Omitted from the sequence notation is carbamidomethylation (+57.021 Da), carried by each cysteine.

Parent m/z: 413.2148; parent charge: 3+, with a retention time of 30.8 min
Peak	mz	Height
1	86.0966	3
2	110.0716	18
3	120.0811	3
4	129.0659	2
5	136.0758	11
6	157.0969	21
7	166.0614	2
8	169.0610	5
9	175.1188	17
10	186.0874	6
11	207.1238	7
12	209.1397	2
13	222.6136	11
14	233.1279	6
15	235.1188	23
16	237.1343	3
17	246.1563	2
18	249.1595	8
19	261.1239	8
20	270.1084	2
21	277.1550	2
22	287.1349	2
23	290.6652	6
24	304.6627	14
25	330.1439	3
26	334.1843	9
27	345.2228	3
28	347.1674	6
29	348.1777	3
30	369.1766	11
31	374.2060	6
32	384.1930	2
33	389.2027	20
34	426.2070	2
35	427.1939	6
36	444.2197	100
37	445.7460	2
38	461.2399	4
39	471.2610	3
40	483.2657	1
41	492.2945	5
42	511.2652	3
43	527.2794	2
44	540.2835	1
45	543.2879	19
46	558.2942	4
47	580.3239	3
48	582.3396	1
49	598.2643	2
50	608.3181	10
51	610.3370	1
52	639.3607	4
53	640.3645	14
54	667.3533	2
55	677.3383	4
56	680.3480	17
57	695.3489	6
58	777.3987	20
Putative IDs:
1) SPYLPHVPGDR, 99%
Modified residues: none; Mass error: -2.1 ppm; Bonds covered: 8 of 10; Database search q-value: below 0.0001; Source protein: Armadillo-like helical domain-containing protein (SMACR_08114, A0A8S8ZCU3); Location: 433-443; Organism: Sordaria macrospora; Precursor neutral mass: 1236.623 Da; Residues whose order the peaks leave open: S1-P2, G9-D10
Interpreted peaks:
175.1188,y1
347.1674,y3
444.2197,y4
222.6136,y4^2
543.2879,y5
680.3480,y6
777.3987,y7
389.2027,y7^2
445.7460,y8^2
527.2794,y9^2
461.2399,b4
558.2942,b5
695.3489,b6
348.1777,b6^2
426.2070,y4-H2O
427.1939,y4-NH3
330.1439,b3-H2O
540.2835,b5-H2O
677.3383,b6-H2O
157.0969,a2
667.3533,a6
207.1238,int. PH-CO
209.1397,int. HV-CO
233.1279,int. PY-CO
235.1188,int. PH
237.1343,int. HV
249.1595,int. YL-CO
261.1239,int. PY
270.1084,int. PGD
277.1550,int. YL
334.1843,int. PHV
369.1766,int. VPGD
374.2060,int. PYL
471.2610,int. PYLP
511.2652,int. YLPH
608.3181,int. PYLPH
86.0966,immonium L/I
110.0716,immonium H
136.0758,immonium Y

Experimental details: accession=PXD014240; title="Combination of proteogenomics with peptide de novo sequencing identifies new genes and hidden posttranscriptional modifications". Species: Sordaria macrospora. The proteins had been digested by trypsin.